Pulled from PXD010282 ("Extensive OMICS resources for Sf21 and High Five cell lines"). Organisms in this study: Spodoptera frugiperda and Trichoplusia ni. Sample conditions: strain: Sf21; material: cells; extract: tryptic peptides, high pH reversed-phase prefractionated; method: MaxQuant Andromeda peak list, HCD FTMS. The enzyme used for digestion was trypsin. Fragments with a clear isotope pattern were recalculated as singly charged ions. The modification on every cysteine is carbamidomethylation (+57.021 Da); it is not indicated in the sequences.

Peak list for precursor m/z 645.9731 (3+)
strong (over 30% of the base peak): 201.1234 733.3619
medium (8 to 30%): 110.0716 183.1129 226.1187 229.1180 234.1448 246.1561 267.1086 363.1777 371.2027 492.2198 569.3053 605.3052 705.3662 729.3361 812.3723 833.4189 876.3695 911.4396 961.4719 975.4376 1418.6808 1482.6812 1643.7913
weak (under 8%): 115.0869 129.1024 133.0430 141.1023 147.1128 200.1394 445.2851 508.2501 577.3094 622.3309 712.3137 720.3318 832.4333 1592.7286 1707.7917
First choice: DLPQHELQVM[Oxidation]CPTHSK
Match probability: 99%
Calculated mass: 1934.8979 Da
Error: -0.2 ppm
Matched intensity: 87%
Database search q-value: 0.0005
Source protein: Post-GPI attachment to proteins factor 2-like (LOC118263335, A0A2H1WMS1)
Species: Spodoptera frugiperda
Observed mass: 1934.897 Da
Marked peaks: 201.1234 is a2, 733.3619 is int. PQHELQ, 569.3053 is y5, 110.0716 is imm H, 876.3695 is y7, 729.3361 is y6, 812.3723 is y7-64, 605.3052 is int. PQHEL, 492.2198 is int. PQHE, 371.2027 is y3, 1643.7913 is y14-64, 1482.6812 is y12, 226.1187 is int. PQ, 1418.6808 is y12-64, 234.1448 is y2, 961.4719 is b8, 975.4376 is y8, 911.4396 is y8-64, 833.4189 is b7, 267.1086 is int. HE, 229.1180 is b2, 363.1777 is int. PQH, 712.3137 is y6-17, 1707.7917 is y14, 129.1024 is y1-18, 147.1128 is y1, 720.3318 is b6, 508.2501 is int. QHEL, 1592.7286 is y13-18, 133.0430 is imm C(cam)